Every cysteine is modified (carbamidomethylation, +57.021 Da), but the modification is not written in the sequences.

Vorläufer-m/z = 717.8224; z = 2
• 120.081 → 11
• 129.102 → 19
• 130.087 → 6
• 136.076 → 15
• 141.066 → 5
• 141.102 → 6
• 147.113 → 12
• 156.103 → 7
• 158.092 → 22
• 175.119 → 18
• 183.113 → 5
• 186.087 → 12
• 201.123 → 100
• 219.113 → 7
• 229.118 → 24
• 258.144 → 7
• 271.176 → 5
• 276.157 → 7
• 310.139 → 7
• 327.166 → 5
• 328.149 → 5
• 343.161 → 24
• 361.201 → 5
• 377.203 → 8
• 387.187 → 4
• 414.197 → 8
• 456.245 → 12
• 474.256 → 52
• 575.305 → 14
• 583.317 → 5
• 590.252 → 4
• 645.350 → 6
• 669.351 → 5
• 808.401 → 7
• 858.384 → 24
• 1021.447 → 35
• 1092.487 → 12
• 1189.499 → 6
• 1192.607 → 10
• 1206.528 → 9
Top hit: DINAYN(-17.03)GETPTEK
Posterior probability: 70%
Other possibilities: another sequence or form, probability 30%
Precursor neutral mass: 1433.630 Da
Ion assignments:
129.102  y_1-H2O
130.087  y_1-NH3
136.076  Imm-Y
147.113  y_1
158.092  int. NA-CO
186.087  int. NA
201.123  a_2
229.118  b_2
258.144  y_2-H2O
276.157  y_2
310.139  int. ETP-H2O
328.149  int. ETP
343.161  b_3
377.203  y_3
414.197  b_4
456.245  y_4-H2O
474.256  y_4
575.305  y_5
858.384  y_8
1021.447  y_9
1092.487  y_10
1189.499  y_11-NH3
1206.528  y_11

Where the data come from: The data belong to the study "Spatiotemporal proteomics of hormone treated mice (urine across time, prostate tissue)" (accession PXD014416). The material is from Mus musculus. Conditions of this sample: material: prostate; treatment: untreated; time: 8 weeks. Protein cleavage by trypsin. Run on Q Exactive, fragmented with HCD.